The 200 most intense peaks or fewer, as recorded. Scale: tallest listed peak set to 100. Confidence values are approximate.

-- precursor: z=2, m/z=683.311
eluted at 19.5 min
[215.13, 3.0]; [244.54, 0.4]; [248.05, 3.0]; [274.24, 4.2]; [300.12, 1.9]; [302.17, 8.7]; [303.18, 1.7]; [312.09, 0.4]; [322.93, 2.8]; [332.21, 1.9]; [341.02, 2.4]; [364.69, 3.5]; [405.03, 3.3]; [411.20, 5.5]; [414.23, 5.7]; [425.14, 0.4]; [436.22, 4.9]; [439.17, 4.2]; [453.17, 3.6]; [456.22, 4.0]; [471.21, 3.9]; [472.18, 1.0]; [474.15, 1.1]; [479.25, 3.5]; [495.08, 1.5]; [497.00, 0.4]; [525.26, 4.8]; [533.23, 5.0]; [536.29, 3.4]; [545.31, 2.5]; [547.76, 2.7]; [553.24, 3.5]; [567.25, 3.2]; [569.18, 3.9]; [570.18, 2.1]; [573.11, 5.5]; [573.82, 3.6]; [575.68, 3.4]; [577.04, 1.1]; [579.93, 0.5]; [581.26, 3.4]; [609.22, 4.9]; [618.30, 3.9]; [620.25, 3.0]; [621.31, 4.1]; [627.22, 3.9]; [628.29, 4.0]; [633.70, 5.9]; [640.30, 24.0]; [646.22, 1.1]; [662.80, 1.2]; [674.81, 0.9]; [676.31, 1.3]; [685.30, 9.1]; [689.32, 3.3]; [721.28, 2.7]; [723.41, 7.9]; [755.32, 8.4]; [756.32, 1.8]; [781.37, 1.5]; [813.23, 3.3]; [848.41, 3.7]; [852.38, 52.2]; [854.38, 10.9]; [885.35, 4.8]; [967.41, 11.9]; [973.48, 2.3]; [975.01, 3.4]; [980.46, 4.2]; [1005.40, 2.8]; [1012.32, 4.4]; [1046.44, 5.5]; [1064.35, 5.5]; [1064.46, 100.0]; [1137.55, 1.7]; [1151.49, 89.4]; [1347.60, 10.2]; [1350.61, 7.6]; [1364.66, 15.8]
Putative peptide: TLSPDPN(deam)DASGYK
Estimated confidence: 99%
Modifications: deamidation on N7; Calculated monoisotopic mass: 1364.6096 Da; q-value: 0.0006; Taxon: Flavobacterium johnsoniae; Stretches of unproven order: T1-L2, A9-K13
Interpreted peaks: int(SPD) 300.12; b3 302.17; y4-H2O 436.22; y5 525.26; y11-H2O 2+ 567.25; y6 640.30; p-NH3 2+ 674.81; y7 755.32; y8 852.38; y9 967.41; y10-H2O 1046.44; y10 1064.46; y11 1151.49

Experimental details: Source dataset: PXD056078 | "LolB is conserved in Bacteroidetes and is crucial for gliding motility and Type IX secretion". The sample originates from Flavobacterium johnsoniae. Proteins were proteolysed with trypsin. The experiment used timsTOF Pro as its mass spectrometer.